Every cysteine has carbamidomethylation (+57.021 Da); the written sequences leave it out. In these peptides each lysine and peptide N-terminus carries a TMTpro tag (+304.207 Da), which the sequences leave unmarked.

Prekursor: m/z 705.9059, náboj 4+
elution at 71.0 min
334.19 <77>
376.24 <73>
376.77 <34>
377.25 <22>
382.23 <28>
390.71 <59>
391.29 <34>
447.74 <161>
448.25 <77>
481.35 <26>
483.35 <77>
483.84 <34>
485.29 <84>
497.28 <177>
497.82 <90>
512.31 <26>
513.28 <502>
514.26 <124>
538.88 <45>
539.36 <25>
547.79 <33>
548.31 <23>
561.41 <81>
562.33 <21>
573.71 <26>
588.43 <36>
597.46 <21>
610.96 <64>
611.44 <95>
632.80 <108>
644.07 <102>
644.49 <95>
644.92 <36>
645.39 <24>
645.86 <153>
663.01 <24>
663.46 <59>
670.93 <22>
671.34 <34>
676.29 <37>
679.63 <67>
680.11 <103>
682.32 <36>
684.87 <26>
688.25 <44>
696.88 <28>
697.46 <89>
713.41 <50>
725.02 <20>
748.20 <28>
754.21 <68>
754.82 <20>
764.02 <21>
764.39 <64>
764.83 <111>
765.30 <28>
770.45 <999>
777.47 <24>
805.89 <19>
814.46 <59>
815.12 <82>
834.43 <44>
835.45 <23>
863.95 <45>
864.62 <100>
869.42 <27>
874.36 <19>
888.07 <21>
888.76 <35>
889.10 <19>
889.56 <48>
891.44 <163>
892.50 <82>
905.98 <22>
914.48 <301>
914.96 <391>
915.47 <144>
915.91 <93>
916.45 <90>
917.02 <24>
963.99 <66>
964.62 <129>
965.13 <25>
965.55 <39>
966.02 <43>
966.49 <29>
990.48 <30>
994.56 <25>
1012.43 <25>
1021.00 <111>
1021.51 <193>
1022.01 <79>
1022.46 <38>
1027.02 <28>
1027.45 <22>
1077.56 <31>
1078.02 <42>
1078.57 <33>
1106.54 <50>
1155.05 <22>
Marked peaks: y23 3+ at 770.45, b2 at 513.28, y18 2+ at 914.96, y20 2+ at 1021.51, b7 2+ at 497.28, y9 at 891.44, b6 2+ at 447.74, b2 isotope at 514.26, b16 3+ at 644.07, a2 at 485.29, y9 isotope at 892.50, y5 at 561.41, b1 at 376.24, y8 at 834.43, y6 at 676.29, y10 at 990.48, y7 at 777.47, y8 isotope at 835.45, y5 isotope at 562.33
Candidates:
1. AHPGLNVTVVRPATLVGGTDTALTR: 99%
Precursor error: +0.1 ppm
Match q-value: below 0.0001
Source protein: Putative membrane protein (KY5_5321, A0A291QF50)
Location: 152-176
Precursor neutral mass: 2819.594 Da
Order taken from the database: P3-L5, T8-L15, T21-R25

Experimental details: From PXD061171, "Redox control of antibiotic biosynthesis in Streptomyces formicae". The sample originates from Streptomyces formicae. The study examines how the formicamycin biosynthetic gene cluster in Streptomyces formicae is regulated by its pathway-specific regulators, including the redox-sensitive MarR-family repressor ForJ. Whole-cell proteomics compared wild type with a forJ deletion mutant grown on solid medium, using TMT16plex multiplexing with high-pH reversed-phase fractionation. Conditions of this sample: material: whole-cell biomass; medium: SFM agar; time: 5 days growth. Peptides were produced with trypsin as the protease. The mass spectrometer used was Orbitrap Eclipse, with CID as the fragmentation method. Fragment masses are of low resolution, good to about 0.5 m/z.